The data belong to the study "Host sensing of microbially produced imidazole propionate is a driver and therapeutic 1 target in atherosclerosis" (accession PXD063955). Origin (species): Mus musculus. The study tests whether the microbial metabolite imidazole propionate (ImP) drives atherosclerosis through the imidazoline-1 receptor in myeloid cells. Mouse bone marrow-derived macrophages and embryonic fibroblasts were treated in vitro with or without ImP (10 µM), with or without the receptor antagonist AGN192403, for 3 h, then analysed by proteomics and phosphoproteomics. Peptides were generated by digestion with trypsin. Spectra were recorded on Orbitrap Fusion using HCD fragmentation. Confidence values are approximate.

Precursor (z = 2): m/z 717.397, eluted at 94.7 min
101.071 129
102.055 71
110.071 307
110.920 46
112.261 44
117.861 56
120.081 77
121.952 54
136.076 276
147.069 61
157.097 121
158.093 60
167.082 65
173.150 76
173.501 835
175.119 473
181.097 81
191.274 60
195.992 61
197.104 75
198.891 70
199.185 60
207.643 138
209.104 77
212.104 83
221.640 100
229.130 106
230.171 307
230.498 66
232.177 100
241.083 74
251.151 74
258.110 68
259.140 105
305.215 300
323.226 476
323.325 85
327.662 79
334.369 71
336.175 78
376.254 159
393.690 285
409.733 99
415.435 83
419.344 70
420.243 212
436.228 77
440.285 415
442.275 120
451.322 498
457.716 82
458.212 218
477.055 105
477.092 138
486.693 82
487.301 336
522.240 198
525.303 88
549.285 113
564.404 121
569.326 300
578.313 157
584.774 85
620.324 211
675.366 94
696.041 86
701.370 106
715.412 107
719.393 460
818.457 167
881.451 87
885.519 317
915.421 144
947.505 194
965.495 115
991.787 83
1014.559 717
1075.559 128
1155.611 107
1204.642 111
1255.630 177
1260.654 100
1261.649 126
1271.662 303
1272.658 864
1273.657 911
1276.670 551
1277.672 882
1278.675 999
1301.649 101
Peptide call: (tmtpro)-DEAVVEQIAR (secure)
PTMs: a TMTpro tag on the N-terminus | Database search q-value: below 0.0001 | Taxon: Mus musculus
Peak assignments: 101.071 imm. Q; 102.055 imm. E; 158.093 y1-NH3; 175.119 y1; 229.130 y2-NH3; 305.215 whole tag; 420.243 b1; 487.301 y4; 549.285 b2; 620.324 b3; 715.412 y6; 719.393 b4; 818.457 b5; 885.519 y8; 947.505 b6; 1014.559 y9; 1075.559 b7